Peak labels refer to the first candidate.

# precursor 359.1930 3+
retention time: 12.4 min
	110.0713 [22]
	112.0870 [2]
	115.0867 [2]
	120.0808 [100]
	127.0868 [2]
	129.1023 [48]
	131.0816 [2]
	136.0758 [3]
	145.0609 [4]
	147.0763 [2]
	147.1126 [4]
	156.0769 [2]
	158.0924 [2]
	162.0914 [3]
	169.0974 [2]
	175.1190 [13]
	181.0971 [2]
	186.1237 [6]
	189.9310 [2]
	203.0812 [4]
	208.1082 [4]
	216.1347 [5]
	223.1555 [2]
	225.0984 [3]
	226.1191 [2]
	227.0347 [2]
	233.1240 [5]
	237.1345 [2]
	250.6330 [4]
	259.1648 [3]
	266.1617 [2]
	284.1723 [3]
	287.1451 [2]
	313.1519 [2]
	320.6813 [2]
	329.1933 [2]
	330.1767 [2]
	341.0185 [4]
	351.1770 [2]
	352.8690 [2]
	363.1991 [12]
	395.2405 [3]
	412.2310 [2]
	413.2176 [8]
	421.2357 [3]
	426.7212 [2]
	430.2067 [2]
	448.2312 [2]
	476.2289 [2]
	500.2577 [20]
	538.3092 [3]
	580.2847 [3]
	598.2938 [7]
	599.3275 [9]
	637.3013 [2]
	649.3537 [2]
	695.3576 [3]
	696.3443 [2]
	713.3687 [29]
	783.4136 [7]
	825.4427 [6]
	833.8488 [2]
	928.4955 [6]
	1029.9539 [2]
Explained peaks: y1 +R at 175.12 | y4 +HST at 500.26 | y4^2 at 250.63 | y5 +V at 599.33 | y7^2 +KN at 421.24 | y8 +S at 928.50 | b3 +FSK at 363.20 | b6 +NVH at 713.37 | y1-17 at 158.09 | y7-18^2 at 412.23 | b6-18 at 695.36 | b6-17 at 696.34 | internal-SK at 216.13 | internal-HS at 225.10 | internal-VH at 237.13 | internal-SKN at 330.18 | internal-NVH at 351.18 | immonium H at 110.07 | immonium R-17 at 112.09 | immonium F at 120.08
Interpretation: FSKNVHSTR
Match confidence: 0.99
Elemental formula: C46H74N16O14
Monoisotopic mass: 1074.5570 Da
Error: +0.1 ppm
Matched intensity: 58%
Bond coverage: 7 of 8
Source protein: Apoptosis inhibitor 5 (API5, Q9BZZ5)
Species: Homo sapiens
Measured neutral mass: 1074.557 Da

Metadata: The sample was prepared from Homo sapiens. Enzyme: none (no digestion step). Instrument for these spectra: orbitrap.